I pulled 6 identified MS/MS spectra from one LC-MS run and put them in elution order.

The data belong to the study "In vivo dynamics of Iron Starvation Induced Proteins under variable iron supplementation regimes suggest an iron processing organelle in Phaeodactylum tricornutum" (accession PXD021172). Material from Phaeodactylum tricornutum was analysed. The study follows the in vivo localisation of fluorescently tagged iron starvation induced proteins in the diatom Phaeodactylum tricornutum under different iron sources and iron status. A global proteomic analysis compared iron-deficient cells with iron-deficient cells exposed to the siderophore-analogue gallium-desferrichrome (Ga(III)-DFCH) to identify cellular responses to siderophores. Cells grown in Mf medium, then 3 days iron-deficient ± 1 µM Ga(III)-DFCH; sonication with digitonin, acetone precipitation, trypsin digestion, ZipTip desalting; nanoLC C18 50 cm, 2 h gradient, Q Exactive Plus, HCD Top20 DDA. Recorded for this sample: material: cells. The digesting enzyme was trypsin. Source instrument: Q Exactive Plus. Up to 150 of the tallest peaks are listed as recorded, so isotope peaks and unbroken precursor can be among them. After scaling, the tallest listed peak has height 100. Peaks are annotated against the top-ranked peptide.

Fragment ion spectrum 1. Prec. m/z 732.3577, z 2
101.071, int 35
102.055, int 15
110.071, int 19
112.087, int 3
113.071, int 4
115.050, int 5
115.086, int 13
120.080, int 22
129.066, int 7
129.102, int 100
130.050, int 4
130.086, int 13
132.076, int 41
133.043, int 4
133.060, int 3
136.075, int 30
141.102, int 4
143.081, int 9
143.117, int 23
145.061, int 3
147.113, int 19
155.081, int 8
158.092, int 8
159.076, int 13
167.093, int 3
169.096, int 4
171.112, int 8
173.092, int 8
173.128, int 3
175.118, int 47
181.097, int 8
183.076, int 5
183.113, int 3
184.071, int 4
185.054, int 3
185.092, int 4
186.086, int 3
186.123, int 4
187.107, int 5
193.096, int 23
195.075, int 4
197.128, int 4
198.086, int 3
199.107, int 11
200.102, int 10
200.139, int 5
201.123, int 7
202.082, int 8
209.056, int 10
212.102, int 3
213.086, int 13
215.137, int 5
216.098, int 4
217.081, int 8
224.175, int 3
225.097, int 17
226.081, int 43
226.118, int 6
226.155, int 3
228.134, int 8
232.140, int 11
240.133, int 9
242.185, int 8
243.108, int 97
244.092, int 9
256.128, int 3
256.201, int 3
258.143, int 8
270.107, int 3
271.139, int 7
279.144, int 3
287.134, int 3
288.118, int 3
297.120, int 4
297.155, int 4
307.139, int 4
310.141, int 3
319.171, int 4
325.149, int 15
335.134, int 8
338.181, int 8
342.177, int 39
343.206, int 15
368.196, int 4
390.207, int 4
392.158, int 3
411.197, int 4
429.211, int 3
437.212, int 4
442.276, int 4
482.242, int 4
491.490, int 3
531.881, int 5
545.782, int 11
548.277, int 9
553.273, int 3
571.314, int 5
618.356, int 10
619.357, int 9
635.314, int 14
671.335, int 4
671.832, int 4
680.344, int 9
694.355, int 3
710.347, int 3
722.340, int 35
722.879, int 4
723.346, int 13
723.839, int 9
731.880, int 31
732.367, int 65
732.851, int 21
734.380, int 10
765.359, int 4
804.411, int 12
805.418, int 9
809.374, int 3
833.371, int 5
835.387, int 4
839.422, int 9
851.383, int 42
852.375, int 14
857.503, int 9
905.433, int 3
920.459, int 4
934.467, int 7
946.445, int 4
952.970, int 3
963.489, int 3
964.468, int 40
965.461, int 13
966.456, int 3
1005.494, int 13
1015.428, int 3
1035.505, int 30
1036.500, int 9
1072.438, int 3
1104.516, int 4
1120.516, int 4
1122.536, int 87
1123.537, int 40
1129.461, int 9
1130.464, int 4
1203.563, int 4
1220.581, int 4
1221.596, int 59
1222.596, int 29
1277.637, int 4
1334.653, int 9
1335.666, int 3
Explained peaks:
101.07,Q immonium
102.06,E immonium
112.09,R-NH3 immonium
129.07,int. AG
145.06,int. SG
155.08,int. TA-H2O
158.09,y1-NH3
159.08,int. SA
169.10,int. VS-H2O
173.09,int. TA
175.12,y1
187.11,int. VS
198.09,int. AGS-H2O
200.14,int. QV-CO
216.10,int. AGS
217.08,int. ES
225.10,b2-H2O
226.08,b2-NH3
228.13,int. QV
240.13,int. VSA-H2O
243.11,b2
258.14,int. VSA
287.13,int. GTAG
319.17,y3
325.15,b3-NH3
342.18,b3
390.21,y4
411.20,b4-H2O
429.21,b4
548.28,y6
635.31,y7
722.34,y8
723.35,y8+i
723.84,precursor-NH3(2+)
833.37,y9-H2O
851.38,y9
964.47,y10
1035.51,y11
1036.50,y11+i
1104.52,y12-H2O
1122.54,y12
1123.54,y12+i
1221.60,y13
1222.60,y13+i
Leading candidate: NQVSALESSGTAGSR [very strong]
Mass error: -0.2 ppm; Cleavages seen: 11 of 14; Observed mass: 1462.701 Da; Order not shown by the fragments: N1-Q2, G10-T11, G13-S14

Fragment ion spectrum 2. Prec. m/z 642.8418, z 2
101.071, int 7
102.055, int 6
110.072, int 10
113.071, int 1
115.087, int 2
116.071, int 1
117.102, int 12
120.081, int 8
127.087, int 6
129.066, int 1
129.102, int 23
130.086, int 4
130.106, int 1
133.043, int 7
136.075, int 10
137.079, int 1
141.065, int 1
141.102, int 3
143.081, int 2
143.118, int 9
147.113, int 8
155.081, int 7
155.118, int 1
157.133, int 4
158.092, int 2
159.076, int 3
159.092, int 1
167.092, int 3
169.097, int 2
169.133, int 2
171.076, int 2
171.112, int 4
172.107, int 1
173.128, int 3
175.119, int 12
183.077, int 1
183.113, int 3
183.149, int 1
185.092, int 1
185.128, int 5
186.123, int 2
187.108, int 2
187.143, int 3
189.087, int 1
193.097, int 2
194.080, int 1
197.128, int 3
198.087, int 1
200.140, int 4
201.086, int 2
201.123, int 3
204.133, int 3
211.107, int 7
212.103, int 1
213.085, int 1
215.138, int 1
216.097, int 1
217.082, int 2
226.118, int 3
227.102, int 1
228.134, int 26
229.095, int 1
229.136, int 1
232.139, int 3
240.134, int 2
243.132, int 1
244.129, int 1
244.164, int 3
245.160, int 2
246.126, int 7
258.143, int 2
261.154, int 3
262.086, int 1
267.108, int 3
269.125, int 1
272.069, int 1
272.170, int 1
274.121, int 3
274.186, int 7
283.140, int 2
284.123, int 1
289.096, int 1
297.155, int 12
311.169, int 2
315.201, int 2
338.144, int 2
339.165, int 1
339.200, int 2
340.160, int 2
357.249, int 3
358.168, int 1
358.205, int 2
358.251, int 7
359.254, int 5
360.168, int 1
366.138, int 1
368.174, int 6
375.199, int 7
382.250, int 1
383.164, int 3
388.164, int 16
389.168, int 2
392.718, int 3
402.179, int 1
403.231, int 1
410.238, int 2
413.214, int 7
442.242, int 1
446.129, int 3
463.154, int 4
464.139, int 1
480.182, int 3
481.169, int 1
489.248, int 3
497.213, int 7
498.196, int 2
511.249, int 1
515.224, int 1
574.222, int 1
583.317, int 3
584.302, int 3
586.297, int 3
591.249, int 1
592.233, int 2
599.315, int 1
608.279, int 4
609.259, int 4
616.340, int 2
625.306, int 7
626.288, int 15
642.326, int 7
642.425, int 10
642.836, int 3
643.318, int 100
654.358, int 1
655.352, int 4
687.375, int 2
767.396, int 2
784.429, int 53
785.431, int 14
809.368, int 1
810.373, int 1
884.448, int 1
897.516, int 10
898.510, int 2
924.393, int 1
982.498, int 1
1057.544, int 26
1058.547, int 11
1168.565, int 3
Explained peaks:
101.07,Q immonium
102.06,E immonium
133.04,C(cam) immonium
158.09,y1-NH3
175.12,y1
200.14,a2
211.11,b2-NH3
228.13,b2
229.14,b2+i
274.19,y2
283.14,int. PAN
360.17,a3
388.16,b3
389.17,b3+i
392.72,y7(2+)
402.18,int. QC[Carbamidomethyl]L
403.23,y3
511.25,int. PANVE
584.30,y10-H2O(2+)
599.32,y5-NH3
616.34,y5
642.84,precursor(2+)
687.38,y6
767.40,y7-NH3
784.43,y7
785.43,y7+i
897.52,y8
1057.54,y9
1058.55,y9+i
1168.57,y10-NH3
Leading candidate: VQC[Carbamidomethyl]LPANVEVR [very strong]
Mass error: +2.7 ppm; Cleavages seen: 8 of 10; Observed mass: 1283.669 Da; Order not shown by the fragments: V1-Q2, N7-V8

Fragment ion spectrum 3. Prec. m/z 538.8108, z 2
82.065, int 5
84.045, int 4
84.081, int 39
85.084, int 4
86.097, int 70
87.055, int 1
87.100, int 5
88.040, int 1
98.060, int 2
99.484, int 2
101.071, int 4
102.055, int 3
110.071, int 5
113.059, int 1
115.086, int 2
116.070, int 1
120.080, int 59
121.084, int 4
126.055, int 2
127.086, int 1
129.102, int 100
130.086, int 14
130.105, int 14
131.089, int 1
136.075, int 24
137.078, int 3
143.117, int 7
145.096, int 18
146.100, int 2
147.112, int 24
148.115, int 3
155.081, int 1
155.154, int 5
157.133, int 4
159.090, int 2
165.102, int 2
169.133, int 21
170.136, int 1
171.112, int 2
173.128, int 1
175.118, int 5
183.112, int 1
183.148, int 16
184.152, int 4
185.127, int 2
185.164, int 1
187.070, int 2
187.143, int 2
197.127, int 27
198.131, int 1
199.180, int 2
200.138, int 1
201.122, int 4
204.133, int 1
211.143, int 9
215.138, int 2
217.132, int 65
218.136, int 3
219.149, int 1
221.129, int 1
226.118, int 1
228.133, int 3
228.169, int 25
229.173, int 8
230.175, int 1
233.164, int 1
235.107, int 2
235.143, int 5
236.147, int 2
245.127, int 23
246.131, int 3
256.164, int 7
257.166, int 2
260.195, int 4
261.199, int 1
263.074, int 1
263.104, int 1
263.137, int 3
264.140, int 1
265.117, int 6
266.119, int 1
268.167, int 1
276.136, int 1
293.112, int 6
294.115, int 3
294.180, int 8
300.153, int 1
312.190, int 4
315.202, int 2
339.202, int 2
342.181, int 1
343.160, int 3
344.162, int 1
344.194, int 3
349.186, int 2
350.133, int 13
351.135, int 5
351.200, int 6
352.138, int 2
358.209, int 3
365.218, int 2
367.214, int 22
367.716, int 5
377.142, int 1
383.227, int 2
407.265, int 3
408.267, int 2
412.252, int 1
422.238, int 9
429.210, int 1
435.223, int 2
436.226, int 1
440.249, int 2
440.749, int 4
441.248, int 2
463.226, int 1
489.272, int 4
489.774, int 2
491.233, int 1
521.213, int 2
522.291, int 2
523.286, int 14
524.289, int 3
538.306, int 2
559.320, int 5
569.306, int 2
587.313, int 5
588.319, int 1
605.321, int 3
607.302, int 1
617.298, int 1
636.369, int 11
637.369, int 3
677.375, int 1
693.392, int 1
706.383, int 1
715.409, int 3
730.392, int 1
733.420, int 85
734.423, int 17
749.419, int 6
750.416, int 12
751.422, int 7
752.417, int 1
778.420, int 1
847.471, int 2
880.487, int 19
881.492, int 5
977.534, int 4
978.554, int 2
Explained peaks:
84.08,K-NH3 immonium
85.08,K-NH3 immonium+i
86.10,L/I immonium
87.10,L/I immonium+i
120.08,F immonium
121.08,F immonium+i
129.10,y1-H2O
130.09,y1-NH3
130.11,y1-H2O+i
131.09,y1-NH3+i
147.11,y1
148.12,y1+i
169.13,a2
170.14,a2+i
183.15,int. PL-CO
184.15,int. PL-CO+i
187.14,int. LT-CO
197.13,b2
198.13,b2+i
211.14,int. PL
215.14,int. LT
217.13,int. PF-CO
218.14,int. PF-CO+i
245.13,int. PF
246.13,int. PF+i
294.18,y2
312.19,int. PLT
342.18,int. PFP
344.19,b3
351.20,y3
358.21,y7-H2O(2+)
367.21,y7(2+)
367.72,y7(2+)+i
383.23,int. PLTA
422.24,y4
440.25,int. PLTAG
440.75,y8(2+)
441.25,y8(2+)+i
489.27,y9(2+)
489.77,y9(2+)+i
523.29,y5
524.29,y5+i
587.31,int. PLTAGF
588.32,int. PLTAGF+i
636.37,y6
637.37,y6+i
715.41,y7-H2O
733.42,y7
734.42,y7+i
880.49,y8
881.49,y8+i
977.53,y9
Leading candidate: VPFPLTAGFK [very strong]
Mass error: +0.4 ppm; Cleavages seen: 9 of 9; Observed mass: 1075.607 Da; Order not shown by the fragments: none

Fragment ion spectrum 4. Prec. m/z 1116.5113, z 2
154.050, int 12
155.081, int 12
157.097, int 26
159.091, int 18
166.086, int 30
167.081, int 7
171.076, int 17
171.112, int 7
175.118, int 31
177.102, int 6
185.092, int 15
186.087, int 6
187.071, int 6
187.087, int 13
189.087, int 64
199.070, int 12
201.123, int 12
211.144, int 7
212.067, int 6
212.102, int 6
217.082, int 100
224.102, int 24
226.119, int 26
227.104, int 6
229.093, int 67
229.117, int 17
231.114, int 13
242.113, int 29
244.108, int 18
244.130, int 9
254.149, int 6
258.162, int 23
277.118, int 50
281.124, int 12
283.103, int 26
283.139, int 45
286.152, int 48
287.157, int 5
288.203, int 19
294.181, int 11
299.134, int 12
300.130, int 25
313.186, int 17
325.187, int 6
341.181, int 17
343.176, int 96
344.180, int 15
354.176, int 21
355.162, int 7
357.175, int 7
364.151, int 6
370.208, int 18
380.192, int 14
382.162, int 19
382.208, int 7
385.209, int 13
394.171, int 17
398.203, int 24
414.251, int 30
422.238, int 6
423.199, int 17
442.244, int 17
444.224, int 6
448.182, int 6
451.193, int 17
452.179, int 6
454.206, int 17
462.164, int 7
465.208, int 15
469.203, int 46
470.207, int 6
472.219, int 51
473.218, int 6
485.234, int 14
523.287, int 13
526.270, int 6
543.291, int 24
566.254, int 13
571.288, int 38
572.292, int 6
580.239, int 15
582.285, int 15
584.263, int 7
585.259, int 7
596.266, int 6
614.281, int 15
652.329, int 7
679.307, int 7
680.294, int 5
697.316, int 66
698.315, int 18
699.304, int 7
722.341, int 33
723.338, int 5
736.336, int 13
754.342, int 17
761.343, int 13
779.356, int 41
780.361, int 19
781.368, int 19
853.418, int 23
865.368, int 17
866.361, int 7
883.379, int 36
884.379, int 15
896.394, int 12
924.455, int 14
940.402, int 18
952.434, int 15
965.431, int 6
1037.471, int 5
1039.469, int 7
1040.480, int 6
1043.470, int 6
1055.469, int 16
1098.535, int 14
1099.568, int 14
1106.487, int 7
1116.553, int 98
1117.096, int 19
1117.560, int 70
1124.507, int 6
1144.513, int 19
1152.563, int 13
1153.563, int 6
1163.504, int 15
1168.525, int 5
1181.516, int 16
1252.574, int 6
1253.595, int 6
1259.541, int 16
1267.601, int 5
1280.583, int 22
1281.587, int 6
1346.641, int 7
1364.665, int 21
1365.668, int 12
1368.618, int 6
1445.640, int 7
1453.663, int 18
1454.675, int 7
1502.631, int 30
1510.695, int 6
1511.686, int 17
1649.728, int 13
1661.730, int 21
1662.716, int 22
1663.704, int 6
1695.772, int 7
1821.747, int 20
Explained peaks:
159.09,W immonium
166.09,y1
224.10,int. GPS-H2O
226.12,int. SGV-H2O
242.11,int. GPS
244.13,int. SGV
258.16,a2
277.12,y2-H2O
283.14,int. PGQ
286.15,b2
287.16,b2+i
299.13,int. GPSG
341.18,int. PSGV
343.18,b3
344.18,b3+i
354.18,int. PGQA
364.15,y3-H2O
382.16,y3
414.25,a4
442.24,b4
469.20,int. PGQAD
470.21,int. PGQAD+i
472.22,int. WGVE
473.22,int. WGVE+i
543.29,a5
571.29,b5
572.29,b5+i
582.29,int. PGQADL
722.34,y7
723.34,y7+i
761.34,y8-H2O
779.36,y8
780.36,y8+i
781.37,y8+2i
853.42,b8
924.46,b9
965.43,y10
1152.56,b11
1153.56,b11+i
1267.60,b12
1453.66,b14
1454.68,b14+i
1510.70,b15
1661.73,y17
Leading candidate: VWGVEPGQADLDGEGPSGVSEF [very strong]
Mass error: +2.8 ppm; Cleavages seen: 12 of 21; Observed mass: 2231.008 Da; Order not shown by the fragments: V1-W2, P6-Q8, D10-L11, G13-E14, P16-V19, S20-E21

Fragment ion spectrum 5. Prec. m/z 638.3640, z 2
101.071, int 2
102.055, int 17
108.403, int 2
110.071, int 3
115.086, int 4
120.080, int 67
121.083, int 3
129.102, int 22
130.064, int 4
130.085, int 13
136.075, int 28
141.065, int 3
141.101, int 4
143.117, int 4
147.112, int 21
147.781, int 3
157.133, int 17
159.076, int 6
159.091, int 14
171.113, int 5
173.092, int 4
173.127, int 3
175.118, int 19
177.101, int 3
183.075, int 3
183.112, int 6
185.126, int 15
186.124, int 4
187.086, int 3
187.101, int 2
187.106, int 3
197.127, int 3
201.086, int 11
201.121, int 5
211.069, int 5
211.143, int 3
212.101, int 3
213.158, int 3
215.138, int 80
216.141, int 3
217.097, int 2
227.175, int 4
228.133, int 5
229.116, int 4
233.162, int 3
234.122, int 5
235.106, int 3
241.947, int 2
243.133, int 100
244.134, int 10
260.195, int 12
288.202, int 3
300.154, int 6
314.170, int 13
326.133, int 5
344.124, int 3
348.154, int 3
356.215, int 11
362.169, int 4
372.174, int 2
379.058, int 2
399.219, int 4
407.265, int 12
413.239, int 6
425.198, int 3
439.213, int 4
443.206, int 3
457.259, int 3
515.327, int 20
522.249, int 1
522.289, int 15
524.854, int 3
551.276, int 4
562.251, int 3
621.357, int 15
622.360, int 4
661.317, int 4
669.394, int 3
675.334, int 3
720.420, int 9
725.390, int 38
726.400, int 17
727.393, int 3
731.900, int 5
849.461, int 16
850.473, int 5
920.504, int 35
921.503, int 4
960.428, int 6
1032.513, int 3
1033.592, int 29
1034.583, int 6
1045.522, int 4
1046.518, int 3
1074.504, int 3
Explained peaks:
102.06,E immonium
120.08,F immonium
121.08,F immonium+i
129.10,y1-H2O
130.09,y1-NH3
147.11,y1
157.13,int. LA-CO
173.09,int. AE-CO
183.08,int. AE-H2O
185.13,int. LA
201.09,int. AE
201.12,int. EV-CO
215.14,a2
216.14,a2+i
229.12,int. EV
243.13,b2
244.13,b2+i
260.20,y2
300.15,int. AEV
314.17,int. ELA
356.22,b3
362.17,int. VDF
399.22,int. AEVV
407.27,y3
413.24,int. LAEV
522.29,y4
621.36,y5
622.36,y5+i
720.42,y6
849.46,y7
920.50,y8
921.50,y8+i
1033.59,y9
Leading candidate: LELAEVVDFLK [very strong]
Mass error: +1.0 ppm; Cleavages seen: 9 of 10; Observed mass: 1274.713 Da; Order not shown by the fragments: L1-E2

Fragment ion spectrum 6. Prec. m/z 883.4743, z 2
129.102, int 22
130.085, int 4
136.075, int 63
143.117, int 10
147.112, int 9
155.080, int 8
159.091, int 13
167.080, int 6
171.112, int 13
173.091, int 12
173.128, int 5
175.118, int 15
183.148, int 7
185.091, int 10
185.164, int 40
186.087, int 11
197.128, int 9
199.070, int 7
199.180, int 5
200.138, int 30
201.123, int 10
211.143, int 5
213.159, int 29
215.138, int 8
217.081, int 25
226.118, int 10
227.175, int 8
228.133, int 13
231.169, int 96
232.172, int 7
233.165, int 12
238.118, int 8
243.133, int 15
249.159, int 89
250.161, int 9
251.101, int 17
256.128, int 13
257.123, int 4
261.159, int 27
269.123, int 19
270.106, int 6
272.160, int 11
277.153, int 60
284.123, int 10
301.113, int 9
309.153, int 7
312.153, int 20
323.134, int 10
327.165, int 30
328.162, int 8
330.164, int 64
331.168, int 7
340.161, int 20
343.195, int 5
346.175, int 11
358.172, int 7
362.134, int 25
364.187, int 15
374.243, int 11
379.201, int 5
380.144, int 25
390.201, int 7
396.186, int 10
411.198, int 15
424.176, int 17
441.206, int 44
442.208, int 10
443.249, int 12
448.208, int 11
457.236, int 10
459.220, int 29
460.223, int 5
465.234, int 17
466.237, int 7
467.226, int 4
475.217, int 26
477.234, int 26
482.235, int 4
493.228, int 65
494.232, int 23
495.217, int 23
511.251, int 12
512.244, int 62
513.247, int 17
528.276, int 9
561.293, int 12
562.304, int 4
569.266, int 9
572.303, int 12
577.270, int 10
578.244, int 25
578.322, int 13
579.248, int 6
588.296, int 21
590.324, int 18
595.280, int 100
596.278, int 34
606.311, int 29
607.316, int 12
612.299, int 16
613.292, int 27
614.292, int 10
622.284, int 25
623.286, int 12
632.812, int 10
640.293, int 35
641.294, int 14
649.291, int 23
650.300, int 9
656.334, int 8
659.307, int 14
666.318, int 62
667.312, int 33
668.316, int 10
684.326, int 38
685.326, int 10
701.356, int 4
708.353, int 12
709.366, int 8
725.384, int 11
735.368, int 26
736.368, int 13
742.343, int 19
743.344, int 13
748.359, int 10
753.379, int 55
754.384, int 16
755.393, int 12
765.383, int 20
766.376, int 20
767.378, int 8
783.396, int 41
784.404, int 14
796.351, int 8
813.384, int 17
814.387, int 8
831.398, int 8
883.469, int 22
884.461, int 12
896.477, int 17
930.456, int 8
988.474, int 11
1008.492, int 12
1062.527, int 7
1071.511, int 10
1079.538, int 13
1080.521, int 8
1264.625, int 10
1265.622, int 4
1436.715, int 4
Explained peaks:
136.08,Y immonium
213.16,y2-H2O
231.17,y2
232.17,y2+i
238.12,int. PSA-H2O
249.16,a2
250.16,a2+i
256.13,int. PSA
257.12,int. AAN
272.16,int. TAV
277.15,b2
312.15,int. SEL-H2O
327.17,int. PSAA
328.16,int. AANA
330.16,int. SEL
331.17,int. SEL+i
343.20,int. ATAV
346.18,b3-H2O
358.17,int. ANAT
362.13,int. YSE-H2O
364.19,b3
380.14,int. YSE
390.20,int. ELF
441.21,int. PSAAN
442.21,int. PSAAN+i
465.23,a4
466.24,a4+i
475.22,b4-H2O
477.23,int. SELF
493.23,b4
494.23,b4+i
512.24,int. PSAANA
513.25,int. PSAANA+i
588.30,b5-H2O
606.31,b5
607.32,b5+i
725.38,a6
735.37,b6-H2O
736.37,b6-H2O+i
753.38,b6
754.38,b6+i
755.39,b6+2i
883.47,precursor(2+)
1008.49,b9
1079.54,b10
1264.63,b12
1265.62,b12+i
Leading candidate: IYSELFPSAANATAVIV [very strong]
Mass error: +2.4 ppm; Cleavages seen: 9 of 16; Observed mass: 1764.934 Da; Order not shown by the fragments: I1-Y2, P7-A9, N11-A12, T13-V15, I16-V17